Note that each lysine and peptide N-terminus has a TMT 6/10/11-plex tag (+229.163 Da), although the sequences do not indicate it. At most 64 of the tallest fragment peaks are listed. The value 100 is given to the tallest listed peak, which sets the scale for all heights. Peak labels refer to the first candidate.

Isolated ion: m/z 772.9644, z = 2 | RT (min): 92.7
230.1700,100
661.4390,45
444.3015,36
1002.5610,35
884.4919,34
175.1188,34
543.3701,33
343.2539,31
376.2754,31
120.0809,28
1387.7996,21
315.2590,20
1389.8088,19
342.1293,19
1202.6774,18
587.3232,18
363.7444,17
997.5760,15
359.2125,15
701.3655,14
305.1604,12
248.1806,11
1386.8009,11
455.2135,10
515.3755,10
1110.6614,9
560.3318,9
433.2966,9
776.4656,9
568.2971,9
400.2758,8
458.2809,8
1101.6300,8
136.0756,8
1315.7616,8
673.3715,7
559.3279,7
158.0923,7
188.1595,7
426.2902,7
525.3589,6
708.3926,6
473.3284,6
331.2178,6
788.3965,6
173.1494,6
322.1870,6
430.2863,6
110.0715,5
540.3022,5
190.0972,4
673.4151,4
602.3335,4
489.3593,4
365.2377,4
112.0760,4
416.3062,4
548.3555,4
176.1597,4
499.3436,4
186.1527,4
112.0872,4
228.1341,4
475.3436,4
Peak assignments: 112.0872 is Imm-R-NH3 | 120.0809 is Imm-F | 158.0923 is y1-NH3 | 175.1188 is y1 | 230.1700 is intact tag | 305.1604 is y2-NH3 | 315.2590 is a1 | 322.1870 is y2 | 342.1293 is internal-PED | 343.2539 is b1 | 416.3062 is a2 | 426.2902 is b2-H2O | 444.3015 is b2 | 455.2135 is internal-PEDL | 515.3755 is a3 | 525.3589 is b3-H2O | 543.3701 is b3 | 548.3555 is y4 | 568.2971 is internal-PEDLL | 661.4390 is y5 | 776.4656 is y6 | 884.4919 is b6 | 997.5760 is b7 | 1002.5610 is y8 | 1101.6300 is y9 | 1110.6614 is b8 | 1202.6774 is y10
Suggested sequence: LTVPEDLLIFR
Estimated confidence: 0.99
Mods: only the fixed ones
Molecular formula: C70[13C]4H122N15[15N]O19
Precursor error: -2.2 ppm
Bond coverage: 9 of 10
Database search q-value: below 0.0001
Neutral mass: 1543.914 Da
Order not fixed by the main ion series: P4-E5

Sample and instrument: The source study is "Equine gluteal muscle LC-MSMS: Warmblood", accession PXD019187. Sample: Equus caballus. Conditions of this sample: strain: Warmblood; material: gluteus medius muscle; mixed groups: myofibrillar myopathy and control horses in one TMT10 set; extract: RIPA buffer protein extract, tryptic peptides. The proteins were cleaved with trypsin. Which instrument? Q Exactive HF.